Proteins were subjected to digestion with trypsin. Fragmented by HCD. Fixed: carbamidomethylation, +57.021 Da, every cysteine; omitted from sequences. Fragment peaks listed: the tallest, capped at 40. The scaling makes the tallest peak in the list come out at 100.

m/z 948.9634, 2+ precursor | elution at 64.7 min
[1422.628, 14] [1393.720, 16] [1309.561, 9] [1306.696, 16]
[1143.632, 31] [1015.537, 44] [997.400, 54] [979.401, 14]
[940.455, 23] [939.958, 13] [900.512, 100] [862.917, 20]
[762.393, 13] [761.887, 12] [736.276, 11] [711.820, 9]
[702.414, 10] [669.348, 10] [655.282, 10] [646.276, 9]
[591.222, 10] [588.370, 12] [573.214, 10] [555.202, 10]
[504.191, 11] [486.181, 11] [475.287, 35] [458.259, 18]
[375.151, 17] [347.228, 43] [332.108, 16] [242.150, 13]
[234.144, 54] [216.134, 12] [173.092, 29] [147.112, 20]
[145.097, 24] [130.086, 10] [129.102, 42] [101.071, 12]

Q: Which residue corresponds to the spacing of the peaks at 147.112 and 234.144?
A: Taking the difference yields 87.032, in agreement with serine (S), residue mass 87.032.

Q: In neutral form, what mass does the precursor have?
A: 1895.912 Da. Working: subtract the proton mass 1.00728 from the m/z, then multiply by 2.

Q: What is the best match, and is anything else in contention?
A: TASDESYKDPTNIQLSK
Certainty: 0.99
Runners-up: none in contention

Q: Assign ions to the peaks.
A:
101.07: immonium Q
129.10: y1-H2O
130.09: y1-NH3
145.10: a2
147.11: y1
173.09: b2
216.13: y2-H2O
234.14: y2
242.15: int. IQ
332.11: int. SDE
347.23: y3
375.15: b4
458.26: y4-NH3
475.29: y4
486.18: b5-H2O
504.19: b5
573.21: b6-H2O
588.37: y5
591.22: b6
646.28: b12-H2O++
655.28: b12++
702.41: y6
711.82: b13++
736.28: b7-H2O
761.89: y13++
762.39: y13++ iso1
862.92: y15++
900.51: y8
939.96: prec-H2O++
940.46: prec-NH3++
979.40: b9-H2O
997.40: b9
1015.54: y9
1143.63: y10
1306.70: y11
1309.56: b12
1393.72: y12
1422.63: b13

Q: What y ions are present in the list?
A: y1, y2, y3, y4, y5, y6, y8, y9, y10, y11, y12, y13 and y15.